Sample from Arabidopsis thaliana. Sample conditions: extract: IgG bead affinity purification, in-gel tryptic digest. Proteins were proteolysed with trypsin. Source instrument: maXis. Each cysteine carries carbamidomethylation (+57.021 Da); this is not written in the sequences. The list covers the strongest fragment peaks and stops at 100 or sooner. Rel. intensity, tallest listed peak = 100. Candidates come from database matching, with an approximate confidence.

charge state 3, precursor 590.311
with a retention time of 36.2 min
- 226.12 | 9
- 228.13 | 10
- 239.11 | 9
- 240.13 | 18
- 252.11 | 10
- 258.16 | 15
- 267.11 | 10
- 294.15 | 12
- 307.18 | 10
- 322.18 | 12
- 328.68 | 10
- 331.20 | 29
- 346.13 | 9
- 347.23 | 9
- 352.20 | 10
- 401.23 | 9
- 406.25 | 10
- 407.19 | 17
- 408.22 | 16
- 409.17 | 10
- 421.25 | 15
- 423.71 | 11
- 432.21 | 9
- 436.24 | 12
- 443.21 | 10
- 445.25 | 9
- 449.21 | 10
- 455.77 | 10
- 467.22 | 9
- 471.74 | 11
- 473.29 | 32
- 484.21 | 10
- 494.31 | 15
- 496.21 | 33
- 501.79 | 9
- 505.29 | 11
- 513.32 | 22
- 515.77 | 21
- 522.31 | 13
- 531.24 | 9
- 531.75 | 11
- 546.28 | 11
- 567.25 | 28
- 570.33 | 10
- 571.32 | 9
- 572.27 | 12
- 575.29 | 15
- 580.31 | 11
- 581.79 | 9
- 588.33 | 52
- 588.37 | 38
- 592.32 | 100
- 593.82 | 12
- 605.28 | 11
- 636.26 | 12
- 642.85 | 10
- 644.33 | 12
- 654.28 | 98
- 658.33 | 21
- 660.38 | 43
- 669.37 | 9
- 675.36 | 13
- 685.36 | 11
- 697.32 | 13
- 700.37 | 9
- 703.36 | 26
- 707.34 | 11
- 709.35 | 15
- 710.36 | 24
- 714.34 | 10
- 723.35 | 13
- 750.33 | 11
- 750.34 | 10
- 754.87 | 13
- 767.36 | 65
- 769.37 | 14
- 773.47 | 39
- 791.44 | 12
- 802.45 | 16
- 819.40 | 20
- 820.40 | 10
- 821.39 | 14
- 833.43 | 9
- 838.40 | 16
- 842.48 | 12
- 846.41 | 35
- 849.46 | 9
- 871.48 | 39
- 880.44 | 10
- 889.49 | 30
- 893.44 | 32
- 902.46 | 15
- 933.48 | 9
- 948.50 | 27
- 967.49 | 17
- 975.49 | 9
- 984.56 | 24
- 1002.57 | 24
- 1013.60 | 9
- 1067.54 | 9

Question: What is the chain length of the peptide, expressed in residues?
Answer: It has 16 residues.

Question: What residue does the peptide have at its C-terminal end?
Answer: Lysine, symbol K.

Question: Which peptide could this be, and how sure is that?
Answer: LVNHQPLSILSASM(ox)DK (prob. 99%)

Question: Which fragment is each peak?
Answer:
* 409.17 = y3
* 432.21 = y8-NH3++
* 436.24 = b8-H2O++
* 445.25 = b8++
* 496.21 = y4
* 501.79 = b9++
* 567.25 = y5
* 575.29 = b5-NH3
* 580.31 = y11-H2O++
* 592.32 = b5
* 636.26 = y6-H2O
* 644.33 = y12-H2O++
* 654.28 = y6
* 703.36 = y7-CH4SO
* 750.33 = y7-NH3
* 767.36 = y7
* 802.45 = b7
* 871.48 = b8-H2O
* 880.44 = y8
* 889.49 = b8
* 967.49 = y9
* 984.56 = b9-H2O
* 1002.57 = b9